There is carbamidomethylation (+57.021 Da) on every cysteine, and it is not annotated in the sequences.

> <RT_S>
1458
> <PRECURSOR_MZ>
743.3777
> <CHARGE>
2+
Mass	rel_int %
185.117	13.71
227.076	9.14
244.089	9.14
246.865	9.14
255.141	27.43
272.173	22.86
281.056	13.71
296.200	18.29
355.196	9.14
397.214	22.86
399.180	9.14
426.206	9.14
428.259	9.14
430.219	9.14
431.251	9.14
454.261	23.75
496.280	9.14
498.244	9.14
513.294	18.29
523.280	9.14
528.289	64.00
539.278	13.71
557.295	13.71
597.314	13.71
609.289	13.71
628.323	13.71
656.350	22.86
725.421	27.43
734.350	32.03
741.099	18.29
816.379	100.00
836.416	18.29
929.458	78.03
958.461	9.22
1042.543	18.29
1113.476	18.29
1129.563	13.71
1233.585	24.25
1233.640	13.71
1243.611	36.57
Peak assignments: 528.289 y_4 | 656.350 y_5 | 816.379 y_6 | 929.458 y_7 | 1042.543 y_8 | 1129.563 y_9 | 1243.611 y_10 | 557.295 b_5 | 958.461 b_8 | 426.206 b_4-18 | 539.278 b_5-18
First choice: LENSLICQPQQR (very strong, 99%)
Mods: only the fixed ones
Theoretical neutral mass: 1484.7406 Da
Cleavages seen: 7 of 11
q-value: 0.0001
Species: Actinidia chinensis
Order not shown by the fragments: L1-E2, P9-R12

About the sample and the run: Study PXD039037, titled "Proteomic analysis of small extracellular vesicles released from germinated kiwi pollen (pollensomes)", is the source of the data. Derived from Actinidia chinensis. The sample: material: extracellular vesicles from pollen; treatment: germinated pollen; medium: germination medium (10% sucrose, boric acid, calcium nitrate). The peptides come from proteins digested with trypsin. Data acquired on TripleTOF 6600.